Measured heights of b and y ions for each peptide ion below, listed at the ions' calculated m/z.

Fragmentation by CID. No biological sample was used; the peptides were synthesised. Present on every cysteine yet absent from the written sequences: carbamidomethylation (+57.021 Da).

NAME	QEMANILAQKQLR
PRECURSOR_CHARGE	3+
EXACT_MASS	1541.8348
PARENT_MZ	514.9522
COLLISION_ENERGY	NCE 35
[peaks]
[175.119,2] = y1
[258.108,3] = b2
[272.682,2] = y4^2
[288.203,1] = y2
[336.711,2] = y5^2
[372.230,55] = y6^2
[389.149,2] = b3
[416.262,5] = y3
[428.772,38] = y7^2
[485.314,39] = y8^2
[542.335,100] = y9^2
[544.357,2] = y4
[564.298,1] = b10^2
[574.229,1] = b5
[577.854,90] = y10^2
[628.327,1] = b11^2
[643.374,75] = y11^2
[672.415,2] = y5
[684.869,1] = b12^2
[687.313,1] = b6
[707.895,6] = y12^2
[743.452,3] = y6
[856.536,1] = y7
[871.434,1] = b8
[999.493,1] = b9

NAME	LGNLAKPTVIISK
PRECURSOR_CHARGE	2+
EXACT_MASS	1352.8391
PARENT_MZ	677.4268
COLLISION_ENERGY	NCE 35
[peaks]
[234.145,16] = y2
[285.156,22] = b3
[299.190,8] = b6^2
[347.229,16] = y3
[379.245,6] = y7^2
[398.240,8] = b4
[443.292,3] = y8^2
[460.313,8] = y4
[469.277,26] = b5
[478.811,4] = y9^2
[504.316,4] = b10^2
[535.353,9] = y10^2
[559.381,5] = y5
[560.858,6] = b11^2
[592.374,39] = y11^2
[597.372,10] = b6
[604.374,9] = b12^2
[620.885,28] = y12^2
[660.429,35] = y6
[694.425,1] = b7
[757.482,100] = y7
[795.472,5] = b8
[885.577,55] = y8
[894.541,20] = b9
[956.614,58] = y9
[1007.625,68] = b10
[1069.698,5] = y10
[1120.709,45] = b11
[1183.741,1] = y11
[1207.741,12] = b12
[1240.762,1] = y12

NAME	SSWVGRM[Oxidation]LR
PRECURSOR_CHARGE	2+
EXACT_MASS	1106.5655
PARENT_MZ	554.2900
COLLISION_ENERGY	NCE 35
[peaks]
[175.071,59] = b2
[175.119,59] = y1
[288.203,25] = y2
[296.173,1] = y4^2
[337.174,3] = b6^2
[361.151,73] = b3
[374.218,8] = y6^2
[435.238,36] = y3
[460.219,23] = b4
[467.234,36] = b8^2
[467.258,36] = y7^2
[510.774,17] = y8^2
[591.340,10] = y4
[648.361,18] = y5
[673.342,39] = b6
[747.429,14] = y6
[820.377,16] = b7
[933.461,100] = b8
[933.509,100] = y7

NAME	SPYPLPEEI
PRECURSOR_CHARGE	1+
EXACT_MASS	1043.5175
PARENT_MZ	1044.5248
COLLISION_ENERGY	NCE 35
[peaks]
[348.155,3] = b3
[390.187,1] = y3
[445.208,3] = b4
[487.240,89] = y4
[558.292,38] = b5
[600.324,6] = y5
[655.345,1] = b6
[697.377,100] = y6
[784.388,9] = b7
[860.440,56] = y7
[913.430,24] = b8
[957.493,3] = y8

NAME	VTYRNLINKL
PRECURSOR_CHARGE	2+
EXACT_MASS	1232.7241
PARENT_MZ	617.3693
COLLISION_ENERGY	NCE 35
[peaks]
[201.123,2] = b2
[260.197,12] = y2
[300.708,1] = y5^2
[364.187,1] = b3
[374.211,18] = b6^2
[374.240,18] = y3
[430.753,2] = b7^2
[435.780,1] = y7^2
[487.324,8] = y4
[517.311,6] = y8^2
[520.288,6] = b4
[551.822,16] = b9^2
[567.835,7] = y9^2
[600.408,14] = y5
[634.331,4] = b5
[714.451,2] = y6
[747.415,26] = b6
[860.499,100] = b7
[870.552,2] = y7
[974.542,56] = b8
[1033.615,4] = y8
[1102.637,2] = b9
[1134.663,1] = y9

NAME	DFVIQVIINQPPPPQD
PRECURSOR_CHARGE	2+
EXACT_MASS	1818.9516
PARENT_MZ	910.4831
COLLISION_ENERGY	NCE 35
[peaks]
[262.103,1] = y2
[263.103,2] = b2
[359.156,3] = y3
[362.171,7] = b3
[456.209,14] = y4
[475.255,7] = b4
[553.262,15] = y5
[603.314,5] = b5
[650.314,100] = y6
[702.382,31] = b6
[778.373,13] = y7
[815.466,48] = b7
[892.416,45] = y8
[928.550,19] = b8
[1005.500,54] = y9
[1042.593,8] = b9
[1118.584,28] = y10
[1170.652,52] = b10
[1217.652,7] = y11
[1267.704,6] = b11
[1345.711,9] = y12
[1364.757,2] = b12
[1458.795,2] = y13
[1461.810,2] = b13
[1557.864,1] = y14
[1558.863,1] = b14
[1686.921,1] = b15

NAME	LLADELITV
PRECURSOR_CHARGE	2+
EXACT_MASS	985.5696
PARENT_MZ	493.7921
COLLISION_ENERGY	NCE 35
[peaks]
[219.134,55] = y2
[227.175,3] = b2
[298.213,3] = b3
[332.218,17] = y3
[413.239,8] = b4
[445.302,23] = y4
[542.282,22] = b5
[574.345,3] = y5
[655.366,33] = b6
[689.372,1] = y6
[760.409,3] = y7
[768.450,100] = b7
[869.498,39] = b8
[873.493,1] = y8

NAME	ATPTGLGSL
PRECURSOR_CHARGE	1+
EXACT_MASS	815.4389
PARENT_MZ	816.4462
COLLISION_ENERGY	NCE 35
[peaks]
[270.145,1] = b3
[276.155,1] = y3
[371.193,1] = b4
[389.239,1] = y4
[428.214,2] = b5
[446.261,3] = y5
[541.298,10] = b6
[547.309,1] = y6
[598.320,5] = b7
[644.361,100] = y7
[685.352,12] = b8
[745.409,1] = y8